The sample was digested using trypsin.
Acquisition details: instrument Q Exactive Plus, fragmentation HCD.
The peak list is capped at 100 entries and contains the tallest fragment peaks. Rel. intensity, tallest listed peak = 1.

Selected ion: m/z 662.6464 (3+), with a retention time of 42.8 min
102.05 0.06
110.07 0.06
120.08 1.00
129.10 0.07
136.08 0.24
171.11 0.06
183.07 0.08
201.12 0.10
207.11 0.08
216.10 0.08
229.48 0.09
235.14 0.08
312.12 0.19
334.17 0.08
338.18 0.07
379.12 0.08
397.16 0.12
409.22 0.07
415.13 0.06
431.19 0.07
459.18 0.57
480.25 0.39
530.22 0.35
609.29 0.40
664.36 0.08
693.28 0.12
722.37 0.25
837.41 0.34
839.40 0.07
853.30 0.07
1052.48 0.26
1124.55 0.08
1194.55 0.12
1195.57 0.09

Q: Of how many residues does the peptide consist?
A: 18 residues.

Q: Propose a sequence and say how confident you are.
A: [Gln->pyro-Glu]-QAEFAYVAASQDLEAAYR
Reliability: 0.99

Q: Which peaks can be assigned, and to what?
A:
120.08	immonium F
459.18	b4
609.29	y5
480.25	y4
530.22	b5
837.41	y7
1052.48	y9
722.37	y6
136.08	immonium Y
312.12	b3
1194.55	y11
693.28	b6
183.07	b2
216.10	SQ internal
334.17	AYV internal
409.22	y3
431.19	a4
338.18	y2
171.11	VA internal
102.05	immonium E

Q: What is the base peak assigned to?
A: Peak m/z 120.08 -> immonium F: the immonium ion of phenylalanine.

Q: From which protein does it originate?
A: Outer membrane protein TolC (tolC, Q9K2Y1), residues 318 to 335.

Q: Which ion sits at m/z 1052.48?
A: mz=1052.48; ion=y9; description=the last 9 residues (SQDLEAAYR), charge 1+